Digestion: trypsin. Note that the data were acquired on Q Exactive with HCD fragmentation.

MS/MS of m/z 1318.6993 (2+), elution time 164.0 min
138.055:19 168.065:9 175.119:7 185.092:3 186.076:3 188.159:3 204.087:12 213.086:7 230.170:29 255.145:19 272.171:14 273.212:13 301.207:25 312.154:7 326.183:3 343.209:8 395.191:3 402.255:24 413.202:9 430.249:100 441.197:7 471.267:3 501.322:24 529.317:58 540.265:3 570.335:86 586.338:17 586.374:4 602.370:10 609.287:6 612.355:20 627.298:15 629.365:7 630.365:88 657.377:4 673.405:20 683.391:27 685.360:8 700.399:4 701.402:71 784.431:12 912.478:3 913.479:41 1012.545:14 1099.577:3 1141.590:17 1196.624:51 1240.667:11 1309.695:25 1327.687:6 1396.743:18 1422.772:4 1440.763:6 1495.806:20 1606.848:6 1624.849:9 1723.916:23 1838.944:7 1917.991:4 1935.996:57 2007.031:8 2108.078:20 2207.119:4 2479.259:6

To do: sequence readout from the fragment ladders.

The 2+ precursor at m/z 1318.6993 corresponds to a neutral mass of 2635.384 Da.

With water plus a proton (19.018) as the starting point, the y ladder from the C-terminus reads:
y1 175.119: +156.101 = R
y2 272.171: +97.052 = P
y3 343.209: +71.038 = A
y4 471.267: +128.058 = Q
y5 570.335: +99.068 = V
y6 685.360: +115.025 = D
y7 784.431: +99.071 = V
y 1099.577: +315.146 = a stretch that the mass alone does not identify
y 1196.624: +97.047 = P
y 1309.695: +113.071 = L/I
y 1396.743: +87.048 = S
y 1495.806: +99.063 = V
y 1838.944: +343.138 = a stretch that the mass alone does not identify
y 1935.996: +97.052 = P
y 2007.031: +71.035 = A
y 2108.078: +101.047 = T
Difference between MH+ and the last y ion: 528.31 = tentatively L/I + W, after taking off the terminal +229.16, order unknown

b series, reading in from the N-terminus, initial value a proton (1.007):
b1 301.207: +300.200 = A with the terminal +229.16
b2 430.249: +129.042 = E
b3 529.317: +99.068 = V
b4 630.365: +101.048 = T
b5 701.402: +71.037 = A
b7 913.479: +212.077 = tentatively D + P, order unknown
b8 1012.545: +99.066 = V
b9 1141.590: +129.045 = E
b10 1240.667: +99.077 = V
b11 1327.687: +87.020 = S
b12 1440.763: +113.076 = L/I
b14 1624.849: +184.086 = tentatively P + S, order unknown
b15 1723.916: +99.067 = V

b 913.479 plus y 1838.944 differs from the neutral mass plus two protons by 115.02 = D
b 1624.849 plus y 1099.577 differs from the neutral mass plus two protons by 87.03 = S
b 1723.916 plus y 784.431 differs from the neutral mass plus two protons by 129.05 = E

This spectrum was matched to (tmt)-AEVTAPDVEVSLPSVEVDVQAPR, which has a computed mass of 2635.391 Da. These steps cannot tell L from I.

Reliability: confident
Marked peaks:
m/z 175.12: y1
m/z 185.09: PS internal
m/z 213.09: PD internal
m/z 230.17: cleaved tag
m/z 255.15: y2-NH3
m/z 272.17: y2
m/z 273.21: a1
m/z 301.21: b1
m/z 312.15: PDV internal
m/z 326.18: y3-NH3
m/z 343.21: y3
m/z 402.26: a2
m/z 413.20: PSVE internal
m/z 430.25: b2
m/z 441.20: PDVE internal
m/z 471.27: y4
m/z 501.32: a3
m/z 529.32: b3
m/z 540.27: PDVEV internal
m/z 570.34: y5
m/z 602.37: a4
m/z 612.36: b4-H2O
m/z 627.30: PDVEVS internal
m/z 630.37: b4
m/z 673.41: a5
m/z 683.39: b5-H2O
m/z 685.36: y6
m/z 701.40: b5
m/z 784.43: y7
m/z 913.48: b7
m/z 1012.55: b8
m/z 1099.58: y10
m/z 1141.59: b9
m/z 1196.62: y11
m/z 1240.67: b10
m/z 1309.70: y12
m/z 1327.69: b11
m/z 1396.74: y13
m/z 1422.77: b12-H2O
m/z 1440.76: b12
m/z 1495.81: y14
m/z 1606.85: b14-H2O
m/z 1624.85: b14
m/z 1723.92: b15
m/z 1838.94: y17
m/z 1917.99: y18-H2O
m/z 1936.00: y18
m/z 2007.03: y19
m/z 2108.08: y20